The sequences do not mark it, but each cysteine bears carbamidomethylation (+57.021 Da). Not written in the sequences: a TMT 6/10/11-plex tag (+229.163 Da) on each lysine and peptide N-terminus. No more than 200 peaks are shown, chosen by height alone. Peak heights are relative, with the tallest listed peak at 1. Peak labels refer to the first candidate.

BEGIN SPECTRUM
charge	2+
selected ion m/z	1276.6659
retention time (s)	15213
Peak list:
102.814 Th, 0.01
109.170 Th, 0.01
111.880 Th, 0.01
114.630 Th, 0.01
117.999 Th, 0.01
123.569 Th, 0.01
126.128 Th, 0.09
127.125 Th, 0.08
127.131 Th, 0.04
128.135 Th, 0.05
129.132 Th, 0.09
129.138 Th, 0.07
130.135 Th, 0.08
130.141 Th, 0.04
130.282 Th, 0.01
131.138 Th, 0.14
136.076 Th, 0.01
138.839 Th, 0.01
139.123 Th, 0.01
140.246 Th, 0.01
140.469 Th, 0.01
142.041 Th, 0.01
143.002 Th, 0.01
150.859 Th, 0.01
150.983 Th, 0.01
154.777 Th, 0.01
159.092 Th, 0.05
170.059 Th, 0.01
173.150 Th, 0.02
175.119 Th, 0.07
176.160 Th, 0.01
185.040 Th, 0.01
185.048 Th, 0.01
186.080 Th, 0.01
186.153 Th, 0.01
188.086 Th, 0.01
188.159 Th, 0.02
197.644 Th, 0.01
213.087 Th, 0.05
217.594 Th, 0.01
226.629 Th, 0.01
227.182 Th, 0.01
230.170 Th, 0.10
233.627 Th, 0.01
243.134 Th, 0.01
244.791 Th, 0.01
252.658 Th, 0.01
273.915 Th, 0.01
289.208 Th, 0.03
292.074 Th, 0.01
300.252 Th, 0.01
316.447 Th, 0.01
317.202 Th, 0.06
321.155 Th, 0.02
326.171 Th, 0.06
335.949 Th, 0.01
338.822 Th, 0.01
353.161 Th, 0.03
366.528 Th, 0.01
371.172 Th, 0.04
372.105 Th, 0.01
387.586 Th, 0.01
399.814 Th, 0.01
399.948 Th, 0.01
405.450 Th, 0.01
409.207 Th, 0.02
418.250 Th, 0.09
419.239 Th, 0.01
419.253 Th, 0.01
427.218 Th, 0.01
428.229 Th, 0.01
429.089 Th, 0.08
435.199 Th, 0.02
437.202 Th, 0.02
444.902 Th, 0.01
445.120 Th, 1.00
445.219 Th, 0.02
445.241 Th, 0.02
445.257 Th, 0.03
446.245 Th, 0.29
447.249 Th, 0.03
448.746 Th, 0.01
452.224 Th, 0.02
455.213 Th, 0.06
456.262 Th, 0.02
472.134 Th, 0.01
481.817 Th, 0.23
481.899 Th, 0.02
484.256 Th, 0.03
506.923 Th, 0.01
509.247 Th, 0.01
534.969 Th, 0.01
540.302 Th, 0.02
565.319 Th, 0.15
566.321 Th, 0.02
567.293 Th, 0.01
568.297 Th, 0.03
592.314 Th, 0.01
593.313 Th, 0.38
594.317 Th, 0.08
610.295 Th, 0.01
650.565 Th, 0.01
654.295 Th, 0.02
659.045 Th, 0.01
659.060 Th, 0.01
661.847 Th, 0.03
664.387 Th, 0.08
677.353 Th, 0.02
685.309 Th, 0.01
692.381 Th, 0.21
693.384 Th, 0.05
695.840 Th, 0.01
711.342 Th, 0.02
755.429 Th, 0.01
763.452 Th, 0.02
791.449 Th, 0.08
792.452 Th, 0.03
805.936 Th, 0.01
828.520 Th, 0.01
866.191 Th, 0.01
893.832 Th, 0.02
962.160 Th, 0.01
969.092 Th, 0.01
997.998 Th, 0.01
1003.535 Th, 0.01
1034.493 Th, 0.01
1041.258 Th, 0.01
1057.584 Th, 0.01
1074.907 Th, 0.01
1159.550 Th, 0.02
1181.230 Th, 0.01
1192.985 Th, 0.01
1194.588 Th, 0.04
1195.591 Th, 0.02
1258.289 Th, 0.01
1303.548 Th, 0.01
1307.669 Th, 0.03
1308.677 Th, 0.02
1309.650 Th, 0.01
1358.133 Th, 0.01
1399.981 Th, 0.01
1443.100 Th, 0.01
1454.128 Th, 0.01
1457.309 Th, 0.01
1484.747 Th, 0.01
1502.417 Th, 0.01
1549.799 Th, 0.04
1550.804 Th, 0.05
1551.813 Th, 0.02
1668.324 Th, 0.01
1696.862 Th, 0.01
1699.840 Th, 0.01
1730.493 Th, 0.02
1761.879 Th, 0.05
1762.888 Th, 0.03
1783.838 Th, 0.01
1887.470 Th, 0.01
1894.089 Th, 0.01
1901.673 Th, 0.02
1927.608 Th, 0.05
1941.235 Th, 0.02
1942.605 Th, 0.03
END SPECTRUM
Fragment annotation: [(593.313, "b3+"), (446.245, "b2+"), (692.381, "b4+"), (565.319, "a3+"), (131.138, "reporter ion"), (230.170, "intact tag"), (418.250, "a2+"), (126.128, "reporter ion"), (129.132, "reporter ion"), (664.387, "a4+"), (594.317, "b3+ 13C"), (791.449, "b5+"), (127.125, "reporter ion"), (130.135, "reporter ion"), (175.119, "y1+"), (129.138, "reporter ion"), (317.202, "b1+"), (326.171, "int(PDL)"), (455.213, "int(PDLE)"), (1761.879, "y15+"), (128.135, "reporter ion"), (159.092, "imm(W)"), (1550.804, "y13+ 13C"), (693.384, "b4+ 13C"), (1194.588, "y10+"), (127.131, "reporter ion"), (1549.799, "y13+"), (130.141, "reporter ion"), (371.172, "int(PSW)"), (289.208, "a1+"), (353.161, "int(PSW-H2O)"), (484.256, "int(LPSW)"), (1762.888, "y15+ 13C"), (447.249, "b2+ 13C"), (792.452, "b5+ 13C"), (1307.669, "y11+"), (568.297, "int(PDLEL)"), (1195.591, "y10+ 13C"), (566.321, "a3+ 13C"), (1551.813, "y13+ 13C2"), (711.342, "y6+"), (452.224, "y3+"), (1308.677, "y11+ 13C"), (435.199, "y3-NH3+"), (321.155, "y2-NH3+"), (763.452, "a5+"), (427.218, "int(ELPS)"), (419.253, "a2+ 13C"), (1003.535, "b7+"), (509.247, "y4+"), (610.295, "y5+"), (136.076, "imm(Y)")]
ID: SEFVVPDLELPSWLTTGNYR - confident, 99%
PTMs: only the fixed ones
Molecular formula: C115[13C]4H179N26[15N]O35
Bonds covered: 13 of 19
Protein match: Ganglioside GM2 activator (GM2A, P17900)
Residues: 150-169
Observed mass: 2551.317 Da

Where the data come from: Origin (species): Homo sapiens. The sample: material: seminal plasma. The digesting enzyme was trypsin. The instrument was LTQ Orbitrap Velos, and the fragmentation method was HCD.